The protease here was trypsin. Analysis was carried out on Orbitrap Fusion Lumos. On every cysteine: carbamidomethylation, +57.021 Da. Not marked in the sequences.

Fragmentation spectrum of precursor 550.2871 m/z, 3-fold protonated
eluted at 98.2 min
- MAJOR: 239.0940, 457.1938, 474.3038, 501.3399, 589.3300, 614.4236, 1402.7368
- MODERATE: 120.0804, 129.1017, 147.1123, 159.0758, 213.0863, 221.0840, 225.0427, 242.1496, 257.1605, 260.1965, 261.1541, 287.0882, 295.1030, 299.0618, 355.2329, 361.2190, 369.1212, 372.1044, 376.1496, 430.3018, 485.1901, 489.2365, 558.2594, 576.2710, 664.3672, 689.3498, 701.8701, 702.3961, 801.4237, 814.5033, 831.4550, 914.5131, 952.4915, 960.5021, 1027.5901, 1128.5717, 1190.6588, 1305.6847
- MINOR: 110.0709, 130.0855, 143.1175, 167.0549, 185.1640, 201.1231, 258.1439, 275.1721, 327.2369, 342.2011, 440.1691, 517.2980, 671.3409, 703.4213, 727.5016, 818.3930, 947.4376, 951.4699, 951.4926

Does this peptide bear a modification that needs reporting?
Yes. To be listed: oxidation on M4.

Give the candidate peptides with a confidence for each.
{"VLEM[Oxidation]SIEELDLSVR": "secure"}

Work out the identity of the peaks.
y5+ = 589.3300 | y4+ = 474.3038 | y3+ = 361.2190 | y7+ = 831.4550 | y8+ = 960.5021 | b4+ = 489.2365 | b5-H2O+ = 558.2594 | b5+ = 576.2710 | b6+ = 689.3498 | y2-NH3+ = 257.1605 | a2+ = 185.1640 | b6-H2O+ = 671.3409 | b7+ = 818.3930 | b8+ = 947.4376 | b3+ = 342.2011

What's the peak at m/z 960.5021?
The ion at m/z 960.5021 is y8+, corresponding to the last 8 residues (EELDLSVR), charge 1+.